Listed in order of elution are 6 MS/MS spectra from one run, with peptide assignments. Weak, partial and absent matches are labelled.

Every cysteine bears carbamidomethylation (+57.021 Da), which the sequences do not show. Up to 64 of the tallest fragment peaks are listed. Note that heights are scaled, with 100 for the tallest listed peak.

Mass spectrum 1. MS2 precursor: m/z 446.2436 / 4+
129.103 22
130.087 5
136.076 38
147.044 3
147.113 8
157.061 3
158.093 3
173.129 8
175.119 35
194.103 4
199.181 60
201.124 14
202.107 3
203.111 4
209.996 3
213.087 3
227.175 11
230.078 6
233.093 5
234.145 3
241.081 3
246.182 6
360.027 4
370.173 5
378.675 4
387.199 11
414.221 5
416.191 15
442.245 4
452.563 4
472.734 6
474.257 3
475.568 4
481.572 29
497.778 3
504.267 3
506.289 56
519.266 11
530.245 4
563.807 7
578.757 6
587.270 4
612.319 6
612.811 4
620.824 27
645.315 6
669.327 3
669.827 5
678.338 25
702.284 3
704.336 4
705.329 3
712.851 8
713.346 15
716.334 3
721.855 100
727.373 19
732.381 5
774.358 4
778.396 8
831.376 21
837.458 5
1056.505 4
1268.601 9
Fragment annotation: 158.09: y1-NH3, 173.13: int. IS-CO, 175.12: y1, 194.10: y3 2+, 199.18: a2, 201.12: int. IS, 213.09: int. PD, 227.18: b2, 230.08: int. DN, 370.17: y3-NH3, 387.20: y3, 414.22: y11 3+, 442.25: y8 2+, 452.56: y12 3+, 481.57: y13 3+, 497.78: y9-NH3 2+, 506.29: y9 2+, 519.27: y14 3+, 563.81: y10 2+, 620.82: y11 2+, 669.33: y12-H2O 2+, 669.83: y12-NH3 2+, 678.34: y12 2+, 712.85: y13-H2O 2+, 713.35: y13-NH3 2+, 721.86: y13 2+, 727.37: y7, 778.40: y14 2+
Best hit: LLISDNDKRPSGVPDR [moderate]

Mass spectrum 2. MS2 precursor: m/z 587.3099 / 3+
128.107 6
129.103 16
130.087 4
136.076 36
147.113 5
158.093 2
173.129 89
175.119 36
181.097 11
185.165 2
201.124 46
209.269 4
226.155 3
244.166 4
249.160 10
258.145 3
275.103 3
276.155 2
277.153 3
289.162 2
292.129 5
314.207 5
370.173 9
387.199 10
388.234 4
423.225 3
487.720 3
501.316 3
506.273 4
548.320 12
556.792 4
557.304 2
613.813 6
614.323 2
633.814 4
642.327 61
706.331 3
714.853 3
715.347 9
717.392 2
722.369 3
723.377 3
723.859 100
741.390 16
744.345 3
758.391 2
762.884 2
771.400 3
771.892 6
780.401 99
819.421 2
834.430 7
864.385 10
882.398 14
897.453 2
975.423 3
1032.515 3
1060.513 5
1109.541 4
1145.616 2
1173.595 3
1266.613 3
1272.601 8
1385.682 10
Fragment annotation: 136.08: Imm-Y, 158.09: y1-NH3, 173.13: a2, 175.12: y1, 201.12: b2, 249.16: int. IY-CO, 258.15: int. SGI, 277.15: int. IY, 314.21: b3, 370.17: y3-NH3, 387.20: y3, 556.79: y10 2+, 557.30: y5, 613.81: y11 2+, 633.81: y12-NH3 2+, 642.33: y12 2+, 714.85: y13-H2O 2+, 715.35: y13-NH3 2+, 723.38: y7-H2O, 723.86: y13 2+, 741.39: y7, 771.40: y14-H2O 2+, 771.89: y14-NH3 2+, 780.40: y14 2+, 1266.61: y12-NH3
Best hit: TVIYGNSNR[+14.0157]PSGIPDR [moderate]

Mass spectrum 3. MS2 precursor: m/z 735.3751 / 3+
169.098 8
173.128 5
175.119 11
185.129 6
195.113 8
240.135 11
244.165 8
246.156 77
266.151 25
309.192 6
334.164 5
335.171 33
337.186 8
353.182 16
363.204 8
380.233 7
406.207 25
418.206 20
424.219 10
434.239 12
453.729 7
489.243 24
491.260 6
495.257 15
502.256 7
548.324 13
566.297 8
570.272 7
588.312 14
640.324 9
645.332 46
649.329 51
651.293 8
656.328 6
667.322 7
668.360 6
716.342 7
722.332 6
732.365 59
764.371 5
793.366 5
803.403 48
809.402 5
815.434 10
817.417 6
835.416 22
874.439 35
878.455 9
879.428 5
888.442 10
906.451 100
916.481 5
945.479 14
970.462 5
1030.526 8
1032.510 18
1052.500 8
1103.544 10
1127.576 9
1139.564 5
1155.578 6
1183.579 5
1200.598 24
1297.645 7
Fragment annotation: 169.10: int. PA, 175.12: y1, 185.13: b2, 195.11: int. PP, 240.14: int. PAA, 246.16: y2, 266.15: int. PPA, 337.19: int. PPAA, 353.18: int. PPAS, 363.20: int. PPPA, 418.21: y4, 424.22: int. PPASA, 434.24: int. PPPAA, 489.24: y5, 495.26: int. PPASAA, 570.27: b6, 588.31: y6, 640.32: y15-H2O 2+, 645.33: y7, 649.33: y15 2+, 667.32: b7, 732.37: y8, 764.37: b8, 803.40: y9, 817.42: y19 2+, 835.42: b9, 874.44: y10, 878.46: a10, 888.44: b10-H2O, 906.45: b10, 945.48: y11, 1032.51: y12, 1103.54: y13, 1183.58: y14-NH3, 1200.60: y14, 1297.65: y15
Best hit: LAACGPPPAAPPASAAASGVAGDAR with an M+1 precursor [strong]
Modified residues: only the fixed ones
Molecular formula: C93H151N29O31S

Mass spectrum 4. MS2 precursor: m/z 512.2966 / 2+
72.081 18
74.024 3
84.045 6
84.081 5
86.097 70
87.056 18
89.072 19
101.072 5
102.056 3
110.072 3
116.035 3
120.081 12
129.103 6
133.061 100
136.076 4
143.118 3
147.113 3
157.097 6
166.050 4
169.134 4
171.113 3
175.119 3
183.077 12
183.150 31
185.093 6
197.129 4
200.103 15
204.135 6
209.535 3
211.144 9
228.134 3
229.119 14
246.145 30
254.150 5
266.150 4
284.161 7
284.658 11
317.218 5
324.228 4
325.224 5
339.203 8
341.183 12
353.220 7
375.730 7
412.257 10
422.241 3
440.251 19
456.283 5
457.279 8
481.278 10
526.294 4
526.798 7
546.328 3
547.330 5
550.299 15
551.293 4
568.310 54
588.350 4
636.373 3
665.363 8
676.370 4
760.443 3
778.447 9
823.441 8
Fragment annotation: 72.08: Imm-V, 84.05: Imm-Q-NH3, 86.10: Imm-L/I, 87.06: Imm-N, 101.07: Imm-Q, 116.04: y1-NH3, 133.06: y1, 157.10: a2, 169.13: int. PV-CO, 183.15: int. PI-CO, 185.09: b2, 197.13: int. PV, 211.14: int. PI, 228.13: y2-H2O, 229.12: y2-NH3, 246.15: y2, 254.15: int. PVG, 266.15: b3-H2O, 284.16: b3, 324.23: int. PIL, 339.20: int. QPI, 341.18: b4, 353.22: int. PVGV, 412.26: a5, 422.24: b5-H2O, 440.25: b5, 456.28: y4, 481.28: int. PVGVQ, 550.30: b6-H2O, 568.31: b6, 665.36: b7, 760.44: b8-H2O, 778.45: b8
Best hit: SPVGVQPILN [very strong]
Modified residues: none
Molecular formula: C46H78N12O14
Error: +2.5 ppm

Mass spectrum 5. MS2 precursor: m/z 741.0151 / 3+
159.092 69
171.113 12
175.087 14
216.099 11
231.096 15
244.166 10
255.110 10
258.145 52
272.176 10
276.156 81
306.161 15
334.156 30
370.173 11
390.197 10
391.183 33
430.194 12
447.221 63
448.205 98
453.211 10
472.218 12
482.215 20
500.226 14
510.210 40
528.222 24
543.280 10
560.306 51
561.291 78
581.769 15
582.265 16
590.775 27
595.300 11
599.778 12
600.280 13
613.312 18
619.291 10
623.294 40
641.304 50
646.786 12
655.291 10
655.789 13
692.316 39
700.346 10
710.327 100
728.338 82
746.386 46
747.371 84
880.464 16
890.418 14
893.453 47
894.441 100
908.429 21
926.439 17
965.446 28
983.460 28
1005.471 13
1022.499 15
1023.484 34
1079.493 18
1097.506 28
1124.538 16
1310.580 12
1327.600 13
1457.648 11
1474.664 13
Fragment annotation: 159.09: Imm-W, 171.11: int. LG, 216.10: int. NT, 231.10: int. TE, 258.15: y2-H2O, 276.16: y2, 306.16: int. FW-CO, 334.16: int. FW, 370.17: int. PTGN, 391.18: y3, 430.19: y4-H2O, 448.21: y4, 472.22: int. WLGN[+0.9840], 500.23: a5, 510.21: b5-H2O, 528.22: b5, 543.28: y5-H2O, 561.29: y5, 590.78: b12-H2O 2+, 599.78: b12 2+, 600.28: b12 2+ 13C, 613.31: a6, 623.29: b6-H2O, 641.30: b6, 655.29: b13-H2O 2+, 655.79: b13-NH3 2+, 700.35: a7, 710.33: b7-H2O, 728.34: b7, 747.37: y6, 894.44: y7, 908.43: b9-H2O, 926.44: b9, 965.45: b10-H2O, 983.46: b10, 1005.47: y8-H2O, 1023.48: y8, 1079.49: b11-H2O, 1097.51: b11, 1124.54: y9, 1310.58: b13-NH3, 1327.60: b13, 1457.65: b14-NH3, 1474.66: b14
Best hit: EGFGHLSPTGNTEFWLGN[+0.9840]EK [strong]
Modified residues: deamidation on N18
Molecular formula: C100H141N25O33
Error: +5.0 ppm

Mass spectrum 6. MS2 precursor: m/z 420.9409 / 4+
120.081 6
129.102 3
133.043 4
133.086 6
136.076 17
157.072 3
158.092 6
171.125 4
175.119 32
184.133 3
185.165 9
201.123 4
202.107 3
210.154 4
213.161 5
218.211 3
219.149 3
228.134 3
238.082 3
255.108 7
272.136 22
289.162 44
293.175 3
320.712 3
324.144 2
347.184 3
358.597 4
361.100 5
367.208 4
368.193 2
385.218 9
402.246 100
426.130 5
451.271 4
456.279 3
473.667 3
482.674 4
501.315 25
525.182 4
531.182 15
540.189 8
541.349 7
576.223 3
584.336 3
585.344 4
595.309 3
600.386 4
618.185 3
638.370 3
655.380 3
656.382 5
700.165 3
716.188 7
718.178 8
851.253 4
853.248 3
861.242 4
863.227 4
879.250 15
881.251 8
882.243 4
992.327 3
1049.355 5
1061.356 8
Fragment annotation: 133.04: Imm-C(cam), 136.08: Imm-Y, 158.09: y1-NH3, 175.12: y1, 185.17: int. VL-CO, 201.12: int. LS, 213.16: int. VL, 228.13: int. LN, 272.14: y2-NH3, 289.16: y2, 361.10: b3-H2O, 385.22: y3-NH3, 402.25: y3, 501.32: y4, 600.39: y5, 700.17: b6-H2O, 718.18: b6, 863.23: b7-H2O
Best hit: MSCAEDYLSVVLNR plus an aluminium ion in place of three protons (+23.958 Da), site not determined [strong]

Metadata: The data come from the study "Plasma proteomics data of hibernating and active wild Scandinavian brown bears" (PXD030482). Origin (species): Ursus arctos arctos. Plasma proteomics of wild subadult Scandinavian brown bears sampled during hibernation (winter) and in the active state (summer). Paired winter and summer samples from the same bears allow identification of proteins linked to hibernation physiology. Recorded for this sample: material: blood plasma (EDTA); extract: 50K MWCO filter permeate. The proteins had been digested by trypsin. The instrument in this experiment was Q Exactive HF; ions were fragmented by HCD.